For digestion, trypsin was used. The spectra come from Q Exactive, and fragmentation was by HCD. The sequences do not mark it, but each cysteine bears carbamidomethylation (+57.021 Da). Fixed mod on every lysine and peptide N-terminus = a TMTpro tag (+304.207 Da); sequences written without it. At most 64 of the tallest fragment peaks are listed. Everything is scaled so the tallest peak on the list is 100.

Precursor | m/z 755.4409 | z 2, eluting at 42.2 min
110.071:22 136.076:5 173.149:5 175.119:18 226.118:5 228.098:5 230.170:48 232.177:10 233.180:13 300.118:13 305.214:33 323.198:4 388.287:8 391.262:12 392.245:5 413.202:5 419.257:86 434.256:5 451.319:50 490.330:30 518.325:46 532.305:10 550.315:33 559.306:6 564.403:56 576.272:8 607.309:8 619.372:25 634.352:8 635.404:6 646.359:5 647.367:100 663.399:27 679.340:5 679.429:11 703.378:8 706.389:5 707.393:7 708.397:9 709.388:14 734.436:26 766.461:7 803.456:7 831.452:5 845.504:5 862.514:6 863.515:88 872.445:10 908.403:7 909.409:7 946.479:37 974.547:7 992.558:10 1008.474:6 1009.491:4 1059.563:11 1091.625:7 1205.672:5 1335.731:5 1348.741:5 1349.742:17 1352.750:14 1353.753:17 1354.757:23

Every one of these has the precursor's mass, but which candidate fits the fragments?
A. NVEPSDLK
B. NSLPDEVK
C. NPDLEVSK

Candidate A, NVEPSDLK. The number of matched b and y ions is 13 for A, 7 for B and 5 for C.

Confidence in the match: confident
Fragment annotation: y1 = 451.319 | y2 = 564.403 | y3 = 679.429 | y4 = 766.461 | y5 = 863.515 | y6 = 992.558 | y7 = 1091.625 | b1 = 419.257 | b2 = 518.325 | b3 = 647.367 | b5 = 831.452 | b6 = 946.479 | b7 = 1059.563 | y5-H2O = 845.504 | y6-H2O = 974.547 | a1 = 391.262 | a2 = 490.330 | a3 = 619.372 | a5 = 803.456 | internal-PSD = 300.118 | internal-VEPS = 413.202 | whole tag = 305.214